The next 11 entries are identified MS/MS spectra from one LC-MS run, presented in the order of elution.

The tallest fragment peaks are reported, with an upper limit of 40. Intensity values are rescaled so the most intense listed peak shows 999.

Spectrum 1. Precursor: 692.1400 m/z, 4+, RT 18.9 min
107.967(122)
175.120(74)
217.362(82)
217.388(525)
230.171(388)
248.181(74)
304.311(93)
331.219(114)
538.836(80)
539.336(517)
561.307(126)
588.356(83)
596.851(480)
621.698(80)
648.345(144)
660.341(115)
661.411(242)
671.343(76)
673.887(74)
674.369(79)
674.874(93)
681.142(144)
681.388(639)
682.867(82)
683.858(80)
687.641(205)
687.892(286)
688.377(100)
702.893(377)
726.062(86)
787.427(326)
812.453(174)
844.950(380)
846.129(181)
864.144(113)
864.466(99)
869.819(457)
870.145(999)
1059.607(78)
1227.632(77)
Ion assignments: 539.336 y5^2; 596.851 y6^2; 702.893 y8^2; 621.698 y10^3; 1059.607 y13^2; 812.453 y16^3; 331.219 b1; 561.307 b3; 648.345 b4; 681.388 b9^2; 787.427 b11^2; 844.950 b12^2; 687.641 parent-H2O^4; 687.892 parent-NH3^4; 230.171 cleaved tag
Candidates: {"[TMT6plex]-TTESPSATK[TMT6plex]PDDK[TMT6plex]EQSK[TMT6plex]": 0.90}
Theoretical neutral mass: 2764.5266 Da; Precursor mass error: +1.6 ppm; Cleavages seen: 7 of 16; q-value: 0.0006; Taxon: Rattus norvegicus

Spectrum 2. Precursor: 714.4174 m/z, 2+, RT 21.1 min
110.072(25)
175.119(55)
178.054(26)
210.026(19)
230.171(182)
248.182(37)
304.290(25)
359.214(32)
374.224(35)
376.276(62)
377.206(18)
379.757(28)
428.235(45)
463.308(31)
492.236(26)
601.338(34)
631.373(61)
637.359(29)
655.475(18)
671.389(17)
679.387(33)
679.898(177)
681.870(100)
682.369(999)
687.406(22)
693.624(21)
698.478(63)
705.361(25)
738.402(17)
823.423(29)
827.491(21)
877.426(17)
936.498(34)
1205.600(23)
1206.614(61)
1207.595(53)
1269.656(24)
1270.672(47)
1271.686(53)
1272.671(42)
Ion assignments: 376.276 y1; 463.308 y2; 827.491 y5; 359.214 b1; 601.338 b3; 738.402 b4; 110.072 imm(H); 230.171 cleaved tag
Candidates: {"[TMT6plex]-EIEHNLSK[TMT6plex]": 0.90}
Theoretical neutral mass: 1426.8186 Da; Precursor mass error: +1.2 ppm; Cleavages seen: 5 of 7; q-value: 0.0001; Taxon: Rattus norvegicus

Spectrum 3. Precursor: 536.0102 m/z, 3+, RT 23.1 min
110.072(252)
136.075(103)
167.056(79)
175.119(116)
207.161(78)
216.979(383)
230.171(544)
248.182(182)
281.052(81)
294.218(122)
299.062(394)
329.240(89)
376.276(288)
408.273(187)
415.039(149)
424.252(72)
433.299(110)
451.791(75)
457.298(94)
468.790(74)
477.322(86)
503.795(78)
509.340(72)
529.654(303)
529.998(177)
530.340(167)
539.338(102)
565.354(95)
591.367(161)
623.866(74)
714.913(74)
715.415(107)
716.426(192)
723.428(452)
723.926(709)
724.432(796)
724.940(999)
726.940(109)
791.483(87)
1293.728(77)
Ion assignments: 376.276 y1; 477.322 y2; 591.367 y3; 791.483 y5; 294.218 b1^2; 408.273 b3^2; 451.791 b4^2; 565.354 b6^2; 530.340 parent-NH3^3; 230.171 cleaved tag
Candidates: {"[TMT6plex]-K[TMT6plex]VESLNTK[TMT6plex]": 0.99}
Theoretical neutral mass: 1605.0070 Da; Precursor mass error: +1.1 ppm; Cleavages seen: 6 of 7; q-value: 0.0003

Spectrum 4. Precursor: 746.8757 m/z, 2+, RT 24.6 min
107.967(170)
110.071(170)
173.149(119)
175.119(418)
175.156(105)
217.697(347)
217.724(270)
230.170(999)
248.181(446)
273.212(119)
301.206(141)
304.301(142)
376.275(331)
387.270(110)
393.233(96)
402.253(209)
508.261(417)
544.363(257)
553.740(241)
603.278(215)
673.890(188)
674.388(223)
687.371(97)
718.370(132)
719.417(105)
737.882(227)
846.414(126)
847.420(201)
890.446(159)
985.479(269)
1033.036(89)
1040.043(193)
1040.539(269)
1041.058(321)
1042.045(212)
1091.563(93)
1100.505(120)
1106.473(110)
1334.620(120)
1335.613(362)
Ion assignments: 175.119 y1; 387.270 y3; 985.479 y9; 1100.505 y10; 393.233 b1; 508.261 b2; 1106.473 b8; 553.740 b8^2; 603.278 b9^2; 737.882 parent-H2O^2; 110.071 imm(H); 230.170 cleaved tag
Candidates: {"[TMT6plex]-YDGSGHMEVLR": 0.98}
Theoretical neutral mass: 1491.7343 Da; Precursor mass error: +1.7 ppm; Cleavages seen: 5 of 10; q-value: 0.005; Taxon: Rattus norvegicus

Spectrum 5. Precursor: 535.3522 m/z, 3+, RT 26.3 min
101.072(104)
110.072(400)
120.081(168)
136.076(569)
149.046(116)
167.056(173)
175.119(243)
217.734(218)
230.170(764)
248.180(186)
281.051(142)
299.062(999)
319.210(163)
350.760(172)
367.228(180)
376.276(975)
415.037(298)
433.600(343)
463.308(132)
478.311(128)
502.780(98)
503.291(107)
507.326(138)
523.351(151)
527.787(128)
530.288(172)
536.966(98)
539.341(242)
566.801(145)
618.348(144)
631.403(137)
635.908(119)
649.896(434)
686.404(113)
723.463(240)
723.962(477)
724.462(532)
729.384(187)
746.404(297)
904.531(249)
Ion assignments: 376.276 y1; 463.308 y2; 904.531 y7; 631.403 y8^2; 350.760 b2^2; 230.170 cleaved tag
Candidates: {"[TMT6plex]-IK[TMT6plex]PGSSISK[TMT6plex]": 0.99}
Theoretical neutral mass: 1603.0277 Da; Precursor mass error: +4.4 ppm; Cleavages seen: 4 of 8; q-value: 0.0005; Taxon: Rattus norvegicus

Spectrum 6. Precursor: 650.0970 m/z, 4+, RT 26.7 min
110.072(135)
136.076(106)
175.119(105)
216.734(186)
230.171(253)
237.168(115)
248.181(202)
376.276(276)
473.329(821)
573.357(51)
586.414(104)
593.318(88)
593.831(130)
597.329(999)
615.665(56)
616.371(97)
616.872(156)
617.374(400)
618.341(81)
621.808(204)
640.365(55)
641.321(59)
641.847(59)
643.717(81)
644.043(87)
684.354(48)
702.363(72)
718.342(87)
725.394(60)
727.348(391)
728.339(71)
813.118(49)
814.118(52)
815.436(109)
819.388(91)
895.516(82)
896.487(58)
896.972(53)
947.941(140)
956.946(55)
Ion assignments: 376.276 y1; 473.329 y2; 237.168 y2^2; 586.414 y3; 727.348 b12^2; 819.388 b14^2; 956.946 b17^2; 718.342 b12-H2O^2; 947.941 b17-H2O^2; 230.171 cleaved tag
Candidates: {"[TMT6plex]-NSGRPQEEDGPGPSTSSVIPK[TMT6plex]": 0.90}
Theoretical neutral mass: 2596.3499 Da; Precursor mass error: +3.5 ppm; Cleavages seen: 6 of 20; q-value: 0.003

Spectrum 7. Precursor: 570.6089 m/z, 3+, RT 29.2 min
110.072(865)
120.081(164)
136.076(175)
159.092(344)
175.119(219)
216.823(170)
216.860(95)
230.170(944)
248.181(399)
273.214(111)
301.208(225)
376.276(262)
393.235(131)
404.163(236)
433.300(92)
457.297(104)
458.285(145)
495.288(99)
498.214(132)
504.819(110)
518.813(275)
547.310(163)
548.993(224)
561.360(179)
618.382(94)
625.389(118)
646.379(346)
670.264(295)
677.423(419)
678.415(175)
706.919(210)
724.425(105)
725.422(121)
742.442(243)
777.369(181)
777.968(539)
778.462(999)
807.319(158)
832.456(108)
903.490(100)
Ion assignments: 175.119 y1; 498.214 y3; 670.264 y5; 807.319 y6; 404.163 y6^2; 393.235 b1; 547.310 b3; 646.379 b4; 832.456 b5; 903.490 b6; 618.382 a4; 110.072 imm(H); 136.076 imm(Y); 159.092 imm(W); 230.170 cleaved tag
Candidates: {"[TMT6plex]-YPGVWAHGDYC[Carbamidomethyl]R": 0.99}
Theoretical neutral mass: 1708.7983 Da; Precursor mass error: +3.8 ppm; Cleavages seen: 8 of 11; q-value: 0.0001; Taxon: Rattus norvegicus

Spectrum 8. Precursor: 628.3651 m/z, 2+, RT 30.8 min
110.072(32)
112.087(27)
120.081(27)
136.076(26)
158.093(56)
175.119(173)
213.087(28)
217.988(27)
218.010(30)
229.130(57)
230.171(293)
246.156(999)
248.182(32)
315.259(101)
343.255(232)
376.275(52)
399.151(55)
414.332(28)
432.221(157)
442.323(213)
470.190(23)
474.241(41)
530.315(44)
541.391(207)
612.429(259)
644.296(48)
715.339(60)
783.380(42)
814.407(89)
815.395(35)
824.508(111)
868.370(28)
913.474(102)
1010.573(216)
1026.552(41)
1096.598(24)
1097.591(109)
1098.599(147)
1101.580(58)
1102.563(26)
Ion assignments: 175.119 y1; 246.156 y2; 432.221 y4; 644.296 y6; 715.339 y7; 814.407 y8; 913.474 y9; 343.255 b1; 442.323 b2; 541.391 b3; 612.429 b4; 824.508 b6; 1010.573 b8; 158.093 y1-NH3; 229.130 y2-NH3; 315.259 a1; 414.332 a2; 213.087 internal PD; 399.151 internal PDAD; 470.190 internal PDADA; 112.087 imm(R-NH3); 230.171 cleaved tag
Candidates: {"[TMT6plex]-LVVAPDADAR": 0.99}
Theoretical neutral mass: 1254.7135 Da; Precursor mass error: +1.7 ppm; Cleavages seen: 7 of 9; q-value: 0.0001; Taxon: Rattus norvegicus

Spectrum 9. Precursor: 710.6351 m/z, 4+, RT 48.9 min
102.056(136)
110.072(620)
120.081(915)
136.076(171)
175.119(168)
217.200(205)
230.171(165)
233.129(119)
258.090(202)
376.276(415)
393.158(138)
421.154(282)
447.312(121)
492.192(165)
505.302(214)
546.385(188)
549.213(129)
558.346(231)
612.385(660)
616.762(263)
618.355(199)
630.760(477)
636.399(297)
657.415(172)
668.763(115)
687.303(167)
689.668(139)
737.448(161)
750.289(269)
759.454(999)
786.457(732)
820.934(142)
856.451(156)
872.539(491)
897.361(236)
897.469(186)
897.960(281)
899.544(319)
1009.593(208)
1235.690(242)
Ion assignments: 376.276 y1; 636.399 y3; 737.448 y4; 897.469 y13^2; 558.346 b4; 657.415 b5; 786.457 b6; 899.544 b7; 102.056 imm(E); 110.072 imm(H); 120.081 imm(F); 136.076 imm(Y); 230.171 cleaved tag
Candidates: {"[TMT6plex]-GATVVELFPYAVNPDHYTPYK[TMT6plex]": 0.90}
Theoretical neutral mass: 2838.4998 Da; Precursor mass error: +4.0 ppm; Cleavages seen: 8 of 20; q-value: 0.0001; Taxon: Rattus norvegicus

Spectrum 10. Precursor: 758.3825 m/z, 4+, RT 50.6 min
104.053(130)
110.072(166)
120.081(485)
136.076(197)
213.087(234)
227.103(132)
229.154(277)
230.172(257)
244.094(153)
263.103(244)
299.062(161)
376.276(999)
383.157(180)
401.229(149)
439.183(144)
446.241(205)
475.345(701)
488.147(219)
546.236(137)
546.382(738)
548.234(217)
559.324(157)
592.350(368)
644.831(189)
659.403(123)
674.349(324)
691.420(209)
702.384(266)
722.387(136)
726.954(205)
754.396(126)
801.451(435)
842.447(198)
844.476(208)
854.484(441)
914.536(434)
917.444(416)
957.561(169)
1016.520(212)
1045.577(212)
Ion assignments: 376.276 y1; 475.345 y2; 546.382 y3; 702.384 b4; 801.451 b5; 914.536 b6; 1045.577 b7; 439.183 internal PDPE; 488.147 internal PDC[Carbamidomethyl]D; 104.053 imm(M); 230.172 cleaved tag
Candidates: {"[TMT6plex]-NLMNVLMNESPDPEPDC[Carbamidomethyl]DALAVK[TMT6plex]": 0.90}
Theoretical neutral mass: 3029.4914 Da; Precursor mass error: +3.1 ppm; Cleavages seen: 7 of 22; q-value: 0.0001; Taxon: Rattus norvegicus

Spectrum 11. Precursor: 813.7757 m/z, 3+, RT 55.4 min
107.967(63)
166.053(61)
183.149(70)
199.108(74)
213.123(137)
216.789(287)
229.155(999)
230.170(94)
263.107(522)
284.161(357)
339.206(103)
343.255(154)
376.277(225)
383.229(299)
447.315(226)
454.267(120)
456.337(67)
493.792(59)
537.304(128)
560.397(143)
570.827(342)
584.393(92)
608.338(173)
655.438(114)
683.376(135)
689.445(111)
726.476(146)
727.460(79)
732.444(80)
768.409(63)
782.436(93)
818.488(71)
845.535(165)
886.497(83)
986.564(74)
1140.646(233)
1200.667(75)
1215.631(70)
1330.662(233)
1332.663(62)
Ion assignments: 376.277 y1; 447.315 y2; 560.397 y3; 689.445 y4; 818.488 y5; 986.564 y7; 493.792 y7^2; 1140.646 y9; 570.827 y9^2; 213.123 b2; 284.161 b3; 383.229 b4; 454.267 b5; 683.376 b8; 782.436 b9; 537.304 b6-H2O; 608.338 b7-H2O; 230.170 cleaved tag
Candidates: {"[Acetyl]-AVAVATAGVLMGSEPGPAEELAK[TMT6plex]": 0.99}
Theoretical neutral mass: 2438.2930 Da; Precursor mass error: +5.0 ppm; Cleavages seen: 13 of 22; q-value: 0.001; Taxon: Rattus norvegicus

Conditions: Origin (species): Rattus norvegicus. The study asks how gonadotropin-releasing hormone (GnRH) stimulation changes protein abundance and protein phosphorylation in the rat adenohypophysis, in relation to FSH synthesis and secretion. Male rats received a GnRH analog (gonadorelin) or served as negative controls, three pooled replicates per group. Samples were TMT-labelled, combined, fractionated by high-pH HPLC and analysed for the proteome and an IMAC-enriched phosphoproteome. Adenohypophysis lysed in 8 M urea, reduced, alkylated, trypsin digested, TMT labelled, high-pH reverse-phase fractionated, IMAC phosphopeptide enrichment; EASY-nLC 1200 nanoLC coupled to Q Exactive HF-X, DDA, MaxQuant. Sample details: material: adenohypophysis; multiplexed conditions: negative control and GnRH (gonadorelin) treated. Protease: trypsin. The technique used to fragment the peptides was HCD.